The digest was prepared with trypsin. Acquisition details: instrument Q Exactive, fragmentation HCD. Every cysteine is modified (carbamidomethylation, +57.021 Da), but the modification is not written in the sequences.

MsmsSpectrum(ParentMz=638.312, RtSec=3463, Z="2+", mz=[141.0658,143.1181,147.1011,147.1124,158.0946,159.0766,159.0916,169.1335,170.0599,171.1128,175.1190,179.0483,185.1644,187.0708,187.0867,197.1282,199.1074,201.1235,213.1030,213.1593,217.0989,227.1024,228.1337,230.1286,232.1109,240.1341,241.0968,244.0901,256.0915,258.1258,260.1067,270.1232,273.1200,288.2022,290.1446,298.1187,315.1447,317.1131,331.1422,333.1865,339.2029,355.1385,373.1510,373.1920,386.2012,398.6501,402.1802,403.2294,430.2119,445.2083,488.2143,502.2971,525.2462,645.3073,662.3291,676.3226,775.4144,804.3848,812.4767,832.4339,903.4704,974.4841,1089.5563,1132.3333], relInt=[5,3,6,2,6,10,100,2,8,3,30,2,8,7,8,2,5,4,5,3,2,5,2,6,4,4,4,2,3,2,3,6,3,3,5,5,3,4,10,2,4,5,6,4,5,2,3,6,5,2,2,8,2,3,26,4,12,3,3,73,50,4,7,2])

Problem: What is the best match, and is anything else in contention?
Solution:
#1 GEWAGLCVLDR, probability 0.99

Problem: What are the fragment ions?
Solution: 175.1190 y1 | 290.1446 y2 | 403.2294 y3 | 502.2971 y4 | 662.3291 y5 | 775.4144 y6 | 832.4339 y7 | 903.4704 y8 | 1089.5563 y9 | 187.0708 b2 | 373.1510 b3 | 158.0946 y1-NH3 | 273.1200 y2-NH3 | 386.2012 y3-NH3 | 645.3073 y5-NH3 | 355.1385 b3-H2O | 159.0766 a2 | 143.1181 int. GL-CO | 171.1128 int. GL | 185.1644 int. VL-CO | 213.1593 int. VL | 230.1286 int. WA-CO | 232.1109 int. CV-CO | 258.1258 int. WA | 260.1067 int. CV | 315.1447 int. WAG | 331.1422 int. GLC | 373.1920 int. LCV | 402.1802 int. AGLC | 430.2119 int. GLCV | 488.2143 int. CVLD | 159.0916 W immonium